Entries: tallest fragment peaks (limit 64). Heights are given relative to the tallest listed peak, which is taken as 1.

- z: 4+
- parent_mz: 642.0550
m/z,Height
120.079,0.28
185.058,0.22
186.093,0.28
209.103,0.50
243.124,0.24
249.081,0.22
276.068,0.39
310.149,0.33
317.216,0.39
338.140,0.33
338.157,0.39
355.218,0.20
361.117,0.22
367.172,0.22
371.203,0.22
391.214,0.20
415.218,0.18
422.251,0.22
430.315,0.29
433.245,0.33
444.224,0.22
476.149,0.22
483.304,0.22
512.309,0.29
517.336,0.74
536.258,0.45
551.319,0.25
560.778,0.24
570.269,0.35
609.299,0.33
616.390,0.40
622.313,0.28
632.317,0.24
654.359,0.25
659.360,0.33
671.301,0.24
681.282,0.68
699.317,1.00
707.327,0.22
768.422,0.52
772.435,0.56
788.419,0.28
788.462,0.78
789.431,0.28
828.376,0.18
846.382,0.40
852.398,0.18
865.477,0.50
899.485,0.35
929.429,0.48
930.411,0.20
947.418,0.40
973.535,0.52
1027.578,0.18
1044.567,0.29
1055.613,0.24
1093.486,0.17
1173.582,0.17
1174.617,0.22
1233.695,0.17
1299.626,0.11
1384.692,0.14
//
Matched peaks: 317.216 y3; 517.336 y5; 788.462 y8; 973.535 y10; 1044.567 y11; 209.103 b2; 338.140 b3; 699.317 b6; 846.382 b7; 947.418 b8; 899.485 y9-NH3; 828.376 b7-H2O; 929.429 b8-H2O; 310.149 a3; 361.117 C(cam)AE internal; 415.218 DVSI internal; 476.149 DC(cam)AE internal; 120.079 imm F
Proposed sequence: AHEPTYFTVDC(cam)AEAGQGDVSIGIK
Match confidence: fairly high, 90%
Other possibilities: none found
Chemical formula: C111H169N29O39S
Monoisotopic mass: 2564.1853 Da
Precursor mass error: +2.2 ppm
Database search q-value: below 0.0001
Taxon: Homo sapiens
Residues whose order the peaks leave open: A1-H2, P4-Y6, V9-E13, G15-Q16, G17-V19, S20-I21, G22-K24

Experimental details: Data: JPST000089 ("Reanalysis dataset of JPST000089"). Taxonomy: Homo sapiens. Experimental condition: strain: TIG-120; material: dermal fibroblast cells. Enzyme used for proteolysis: trypsin. Acquired on TripleTOF 5600.